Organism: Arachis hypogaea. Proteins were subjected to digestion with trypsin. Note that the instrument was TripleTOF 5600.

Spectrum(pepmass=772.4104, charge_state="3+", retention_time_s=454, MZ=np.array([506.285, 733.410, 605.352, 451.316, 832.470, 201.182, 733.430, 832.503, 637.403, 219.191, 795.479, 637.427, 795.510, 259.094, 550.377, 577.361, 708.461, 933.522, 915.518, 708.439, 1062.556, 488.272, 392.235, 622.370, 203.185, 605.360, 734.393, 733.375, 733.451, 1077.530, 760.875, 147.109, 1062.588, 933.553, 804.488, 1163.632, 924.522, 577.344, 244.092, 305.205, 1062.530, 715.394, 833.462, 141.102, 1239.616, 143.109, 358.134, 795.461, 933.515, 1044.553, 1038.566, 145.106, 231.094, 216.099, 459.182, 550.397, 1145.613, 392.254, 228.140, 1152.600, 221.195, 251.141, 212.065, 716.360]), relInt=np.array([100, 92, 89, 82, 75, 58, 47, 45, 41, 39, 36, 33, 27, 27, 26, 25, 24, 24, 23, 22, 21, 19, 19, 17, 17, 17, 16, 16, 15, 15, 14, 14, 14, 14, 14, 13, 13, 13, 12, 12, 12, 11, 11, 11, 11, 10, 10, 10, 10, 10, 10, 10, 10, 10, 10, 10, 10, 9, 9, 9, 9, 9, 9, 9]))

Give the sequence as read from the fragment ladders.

From precursor m/z 772.4104 and charge 3+, the neutral mass comes to 2314.209 Da.

y ions in order from the C-terminus, measured from water plus a proton (19.018):
y1 451.316: +432.298 = K(+304.21)
y2 550.377: +99.061 = V
y3 637.427: +87.050 = S
y4 708.461: +71.034 = A
y5 795.479: +87.018 = S
y6 924.522: +129.043 = E
y7 1038.566: +114.044 = N
y8 1152.600: +114.034 = N
Intact peptide (MH+) less the final y ion: 1162.62 = a stretch of undetermined residues

b ions read from the N-terminal end; the starting point is a proton (1.007):
b1 392.235: +391.228 = S with the terminal +304.21
b2 506.285: +114.050 = N
b3 605.360: +99.075 = V
b4 733.410: +128.050 = Q
b5 832.470: +99.060 = V
b6 933.522: +101.052 = T
b8 1163.632: +230.110 = a gap that may be E + T, or M + V (this step gives no order)

Result: [iTRAQ8plex]-SNVQVT(230.110 Da)NNESASVK[iTRAQ8plex], incomplete where a mass is shown.

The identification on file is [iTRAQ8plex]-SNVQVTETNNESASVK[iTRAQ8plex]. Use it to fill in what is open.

ET weighs 230.090, for the gap of 230.110.
Its calculated mass is 2314.223 Da, and the precursor gives 2314.209.

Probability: 99%
Fragment annotation: y1 451.316, y2 550.377, y3 637.427, y4 708.461, y5 795.479, y6 924.522, y7 1038.566, y8 1152.600, b1 392.235, b2 506.285, b3 605.360, b4 733.410, b5 832.470, b6 933.522, b7 1062.588, b8 1163.632, y11-H2O++ 733.375, b2-H2O 488.272, b4-H2O 715.394, b6-H2O 915.518, b7-H2O 1044.553, b8-H2O 1145.613, a3 577.361, a5 804.488, internal TE 231.094, internal NE 244.092, internal NNE 358.134, internal ETNN 459.182